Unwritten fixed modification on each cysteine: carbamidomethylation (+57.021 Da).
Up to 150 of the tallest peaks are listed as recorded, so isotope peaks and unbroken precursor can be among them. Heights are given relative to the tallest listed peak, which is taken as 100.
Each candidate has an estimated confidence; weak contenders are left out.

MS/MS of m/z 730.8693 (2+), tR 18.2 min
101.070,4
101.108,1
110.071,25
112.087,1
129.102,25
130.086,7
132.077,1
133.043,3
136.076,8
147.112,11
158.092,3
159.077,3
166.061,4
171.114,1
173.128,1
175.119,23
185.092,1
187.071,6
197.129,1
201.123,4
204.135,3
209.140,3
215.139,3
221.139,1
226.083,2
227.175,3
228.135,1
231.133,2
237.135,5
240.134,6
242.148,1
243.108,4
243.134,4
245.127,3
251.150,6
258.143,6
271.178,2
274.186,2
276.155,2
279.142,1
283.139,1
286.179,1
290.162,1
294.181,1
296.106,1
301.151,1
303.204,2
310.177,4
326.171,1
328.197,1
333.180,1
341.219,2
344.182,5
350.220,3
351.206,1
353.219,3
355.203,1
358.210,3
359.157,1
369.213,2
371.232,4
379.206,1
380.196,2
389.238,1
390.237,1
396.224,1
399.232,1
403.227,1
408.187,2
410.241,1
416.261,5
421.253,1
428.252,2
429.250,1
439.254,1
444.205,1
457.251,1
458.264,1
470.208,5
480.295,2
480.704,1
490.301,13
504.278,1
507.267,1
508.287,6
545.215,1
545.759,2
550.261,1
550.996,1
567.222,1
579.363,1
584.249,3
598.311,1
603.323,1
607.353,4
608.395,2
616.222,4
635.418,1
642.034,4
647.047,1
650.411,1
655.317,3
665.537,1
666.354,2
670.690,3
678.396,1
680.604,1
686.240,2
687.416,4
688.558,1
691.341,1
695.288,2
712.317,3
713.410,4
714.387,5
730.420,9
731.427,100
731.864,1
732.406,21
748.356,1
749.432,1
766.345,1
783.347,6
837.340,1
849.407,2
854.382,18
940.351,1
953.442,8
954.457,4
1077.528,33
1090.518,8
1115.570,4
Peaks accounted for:
imm. H: 110.071
y1-H2O: 129.102
y7: 854.382
y1: 147.112
imm. Y: 136.076
y8: 953.442
y9: 1090.518
y1-NH3: 130.086
b2-H2O: 240.134
b4: 508.287
y6: 783.347
b2: 258.143
y3: 470.208
y2: 310.177
b5: 607.353
b3: 371.232
imm. Q: 101.070
y5: 712.317
b3-H2O: 353.219
y4: 584.249
imm. C(cam): 133.043
IHV internal: 350.220
a4: 480.295
EIH internal: 380.196
y9++: 545.759
y5-NH3: 695.288
a1: 101.108
IHVA internal: 421.253
b7: 749.432
b8++: 439.254
y4-NH3: 567.222
b6: 678.396
a5: 579.363
Ranking: {"KEIHVAAQNCYK": "99%"}
Chemical formula: C63H101N19O19S
Precursor mass error: -0.1 ppm
Share of listed intensity explained: 33%
Cleavages seen: 10 of 11
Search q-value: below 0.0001
Measured neutral mass: 1459.724 Da

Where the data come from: The sample under study is from Schistosoma mansoni. Sample details: material: male posterior third (back end); time: adult, 45 days after mouse infection; sex: male. The digest was prepared with trypsin.